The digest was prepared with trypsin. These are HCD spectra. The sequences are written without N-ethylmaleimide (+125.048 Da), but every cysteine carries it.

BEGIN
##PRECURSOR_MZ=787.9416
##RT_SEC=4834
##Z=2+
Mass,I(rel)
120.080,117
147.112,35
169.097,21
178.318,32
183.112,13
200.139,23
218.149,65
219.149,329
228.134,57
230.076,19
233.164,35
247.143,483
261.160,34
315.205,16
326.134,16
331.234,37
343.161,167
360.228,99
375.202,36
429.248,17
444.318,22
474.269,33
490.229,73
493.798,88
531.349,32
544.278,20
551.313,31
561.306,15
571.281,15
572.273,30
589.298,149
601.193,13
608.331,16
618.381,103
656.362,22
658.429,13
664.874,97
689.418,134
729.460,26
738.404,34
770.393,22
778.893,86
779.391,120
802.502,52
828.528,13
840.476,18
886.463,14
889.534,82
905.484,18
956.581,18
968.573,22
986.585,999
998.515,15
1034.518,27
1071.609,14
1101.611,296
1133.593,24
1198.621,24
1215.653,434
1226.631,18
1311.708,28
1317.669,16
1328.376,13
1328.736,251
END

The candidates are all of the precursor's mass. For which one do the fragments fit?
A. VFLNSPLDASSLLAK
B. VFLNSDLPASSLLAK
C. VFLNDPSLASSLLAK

C fits best. A count of matched b and y ions gives 19 for A, 19 for B and 23 for C.

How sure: 99%
Peak identities: y(1) = 147.112 | y(2) = 218.149 | y(3) = 331.234 | y(4) = 444.318 | y(5) = 531.349 | y(6) = 618.381 | y(7) = 689.418 | y(8) = 802.502 | y(9) = 889.534 | y(10) = 986.585 | y(10)^2 = 493.798 | y(11) = 1101.611 | y(11)^2 = 551.313 | y(12) = 1215.653 | y(12)^2 = 608.331 | y(13) = 1328.736 | y(13)^2 = 664.874 | y(14)^2 = 738.404 | b(2) = 247.143 | b(3) = 360.228 | b(4) = 474.269 | b(5) = 589.298 | b(8) = 886.463 | y(2)-18 = 200.139 | y(10)-18 = 968.573 | y(12)-17 = 1198.621 | y(13)-17 = 1311.708 | y(13)-17^2 = 656.362 | b(5)-18 = 571.281 | b(5)-17 = 572.273 | b(12)-18 = 1226.631 | a(2) = 219.149 | a(5) = 561.306 | int. LN = 228.134 | int. ND = 230.076 | int. FL-28 = 233.164 | int. FL = 261.160 | int. LND = 343.161 | int. FLN = 375.202 | int. FLND = 490.229 | imm F = 120.080